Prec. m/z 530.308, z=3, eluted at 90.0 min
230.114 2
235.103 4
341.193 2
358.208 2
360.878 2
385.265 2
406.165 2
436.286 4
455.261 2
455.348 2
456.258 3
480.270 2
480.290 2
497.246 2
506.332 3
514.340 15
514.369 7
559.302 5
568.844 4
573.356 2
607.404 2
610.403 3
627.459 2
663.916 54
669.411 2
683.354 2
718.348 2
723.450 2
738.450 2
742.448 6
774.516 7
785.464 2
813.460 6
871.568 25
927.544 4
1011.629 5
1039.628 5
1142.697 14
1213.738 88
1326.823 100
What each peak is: 514.369 y4+, 627.459 y5+ +L, 774.516 y6+ +F, 871.568 y7+ +P, 436.286 y7++, 514.340 y8++ +R, 1142.697 y9+ +D, 1213.738 y10+ +A, 1326.823 y11+ +I, 663.916 y11++, 718.348 b6+, 235.103 a2+, 358.208 PFL internal, 456.258 IADR internal
Hits:
- DFIADRPFLLLIR (99%)
Modifications: none
Formula: C76H121N19O18
Intensity explained: 81%
Cleavages seen: 8 of 12
Protein match: Antithrombin-III (LOC113064844, A0A6P6M6Q7)
Neutral mass: 1587.902 Da

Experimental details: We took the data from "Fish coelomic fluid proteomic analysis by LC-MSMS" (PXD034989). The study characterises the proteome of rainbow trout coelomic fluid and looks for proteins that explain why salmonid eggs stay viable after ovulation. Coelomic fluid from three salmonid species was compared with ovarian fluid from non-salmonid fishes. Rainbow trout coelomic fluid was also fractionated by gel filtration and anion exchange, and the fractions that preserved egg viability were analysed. Digestion: trypsin. For these measurements the instrument was timsTOF Pro.